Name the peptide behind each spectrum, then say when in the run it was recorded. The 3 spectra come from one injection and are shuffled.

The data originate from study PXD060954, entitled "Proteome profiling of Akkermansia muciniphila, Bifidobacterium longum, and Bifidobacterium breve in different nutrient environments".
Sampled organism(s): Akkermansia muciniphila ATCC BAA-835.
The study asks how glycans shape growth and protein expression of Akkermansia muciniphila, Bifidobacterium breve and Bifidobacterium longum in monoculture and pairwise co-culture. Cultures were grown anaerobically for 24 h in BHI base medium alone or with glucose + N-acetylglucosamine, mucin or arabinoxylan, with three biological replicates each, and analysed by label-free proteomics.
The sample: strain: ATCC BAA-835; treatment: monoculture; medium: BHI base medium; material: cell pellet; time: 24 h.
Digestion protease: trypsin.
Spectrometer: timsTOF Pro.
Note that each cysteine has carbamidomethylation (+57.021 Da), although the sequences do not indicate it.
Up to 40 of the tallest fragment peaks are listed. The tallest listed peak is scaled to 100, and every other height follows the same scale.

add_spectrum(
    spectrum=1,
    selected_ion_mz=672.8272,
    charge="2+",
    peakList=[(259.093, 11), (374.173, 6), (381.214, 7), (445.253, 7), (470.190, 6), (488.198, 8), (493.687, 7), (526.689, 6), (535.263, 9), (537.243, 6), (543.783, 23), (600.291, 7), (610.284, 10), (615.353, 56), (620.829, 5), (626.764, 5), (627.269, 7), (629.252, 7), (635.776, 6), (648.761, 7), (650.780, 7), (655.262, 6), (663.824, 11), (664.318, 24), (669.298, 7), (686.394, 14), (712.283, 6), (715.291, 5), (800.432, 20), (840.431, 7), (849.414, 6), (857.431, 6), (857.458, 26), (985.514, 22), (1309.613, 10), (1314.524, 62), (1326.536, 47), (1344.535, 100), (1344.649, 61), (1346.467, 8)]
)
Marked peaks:
| m/z | ion |
|---|---|
| 445.25 | y4+ |
| 615.35 | y6+ +GL |
| 686.39 | y7+ +A |
| 800.43 | y8+ +N |
| 857.46 | y9+ +G |
| 985.51 | y11+ +GA |
| 543.78 | y12++ +T |
| 259.09 | b2+ +EE |
| 488.20 | b5+ +TGA |
| 840.43 | y9-NH3+ |
| 535.26 | y12-NH3++ |
| 470.19 | b5-H2O+ |
| 712.28 | b8-H2O+ |
| 663.82 | parent-H2O++ |
| 664.32 | parent-NH3++ |
| 1344.65 | parent+ |
Candidate: EETGAGNAGLNVGR, secure, 99%
RT: 10.2 min

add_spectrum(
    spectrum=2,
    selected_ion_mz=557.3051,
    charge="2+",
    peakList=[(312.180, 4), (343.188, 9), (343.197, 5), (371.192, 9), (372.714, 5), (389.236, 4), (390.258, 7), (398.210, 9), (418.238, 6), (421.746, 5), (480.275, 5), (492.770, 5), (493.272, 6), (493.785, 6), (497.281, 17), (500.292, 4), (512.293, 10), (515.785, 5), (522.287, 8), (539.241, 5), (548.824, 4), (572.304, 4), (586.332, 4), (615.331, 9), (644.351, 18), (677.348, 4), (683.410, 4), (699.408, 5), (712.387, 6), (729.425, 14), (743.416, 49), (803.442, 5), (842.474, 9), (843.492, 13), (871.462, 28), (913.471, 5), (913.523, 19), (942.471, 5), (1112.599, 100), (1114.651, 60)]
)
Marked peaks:
| m/z | ion |
|---|---|
| 398.21 | y4+ |
| 497.28 | y5+ +V |
| 644.35 | y6+ +F |
| 743.42 | y7+ +V |
| 842.47 | y8+ +V |
| 421.75 | y8++ |
| 913.52 | y9+ +A |
| 371.19 | b4+ |
| 343.20 | a4+ |
Candidate: AEAVVFVGHGK, secure, 99%
RT: 13.9 min

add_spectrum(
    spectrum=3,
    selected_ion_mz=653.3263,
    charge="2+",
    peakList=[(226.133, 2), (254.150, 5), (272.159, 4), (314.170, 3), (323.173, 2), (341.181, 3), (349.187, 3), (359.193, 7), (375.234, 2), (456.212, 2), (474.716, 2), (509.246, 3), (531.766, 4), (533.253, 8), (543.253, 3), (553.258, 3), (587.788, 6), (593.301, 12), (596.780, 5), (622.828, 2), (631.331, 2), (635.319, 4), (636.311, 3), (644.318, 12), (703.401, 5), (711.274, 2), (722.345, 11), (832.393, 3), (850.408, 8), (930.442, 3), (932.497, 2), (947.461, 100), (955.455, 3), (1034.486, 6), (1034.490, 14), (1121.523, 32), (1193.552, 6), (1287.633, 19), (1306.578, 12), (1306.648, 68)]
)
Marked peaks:
| m/z | ion |
|---|---|
| 375.23 | y3+ +LSR |
| 593.30 | y5+ +SM |
| 722.35 | y6+ +E |
| 850.41 | y7+ +Q |
| 947.46 | y8+ +P |
| 1034.49 | y9+ +S |
| 1121.52 | y10+ +S |
| 596.78 | y11++ +A |
| 272.16 | b3+ +IAS |
| 359.19 | b4+ +S |
| 832.39 | y7-H2O+ |
| 930.44 | y8-NH3+ |
| 587.79 | y11-H2O++ |
| 254.15 | b3-H2O+ |
| 341.18 | b4-H2O+ |
| 644.32 | parent-H2O++ |
Candidate: IASSPQESMLSR, secure, 99%
RT: 12.2 min